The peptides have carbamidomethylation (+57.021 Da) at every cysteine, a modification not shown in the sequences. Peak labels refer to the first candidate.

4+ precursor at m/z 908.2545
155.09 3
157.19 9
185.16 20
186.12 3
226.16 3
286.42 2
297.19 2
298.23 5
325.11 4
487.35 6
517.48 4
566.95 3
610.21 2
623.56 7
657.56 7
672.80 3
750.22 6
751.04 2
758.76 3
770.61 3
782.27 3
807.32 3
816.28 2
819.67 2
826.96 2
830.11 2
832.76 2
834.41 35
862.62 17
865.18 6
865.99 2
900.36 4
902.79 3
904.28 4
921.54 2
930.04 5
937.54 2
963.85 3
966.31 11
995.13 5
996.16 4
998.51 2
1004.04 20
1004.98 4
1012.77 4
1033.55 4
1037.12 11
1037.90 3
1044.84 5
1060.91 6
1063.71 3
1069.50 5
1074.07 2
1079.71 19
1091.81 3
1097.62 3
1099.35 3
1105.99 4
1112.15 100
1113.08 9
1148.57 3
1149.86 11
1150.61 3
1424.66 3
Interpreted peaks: y(4) = 487.35 | y(6) +AV = 657.56 | y(7) +I = 770.61 | y(18) 2+ = 995.13 | y(19) 2+ +V = 1044.84 | y(21) 2+ +VL = 1150.61 | y(27) 3+ = 966.31 | y(31) 3+ = 1079.71 | b(2) +AI = 185.16 | b(3) +I = 298.23 | b(10) = 921.54 | a(2) = 157.19
Candidates, best first:
  AIIPGAVISVRPVGVLVMEDDGGEDEKIIAVPSRK (prob. 90%)
Formula: C160H273N43O50S
Calculated mass: 3628.9862 Da
Precursor mass error: +0.7 ppm
Intensity explained: 21%
Backbone bonds with an ion: 11 of 34
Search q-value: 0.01
Protein: Inorganic pyrophosphatase (ppa, A0A1S1P3D7)

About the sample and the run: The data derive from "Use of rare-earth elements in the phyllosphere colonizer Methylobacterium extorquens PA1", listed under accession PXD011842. The sample derives from Methylorubrum extorquens PA1. The sample: strain: PA1; material: bacterial cells. Enzyme: trypsin. Fragmentation: HCD; instrument: Orbitrap Fusion. Low-resolution MS/MS; allow 0.5 m/z on fragment masses.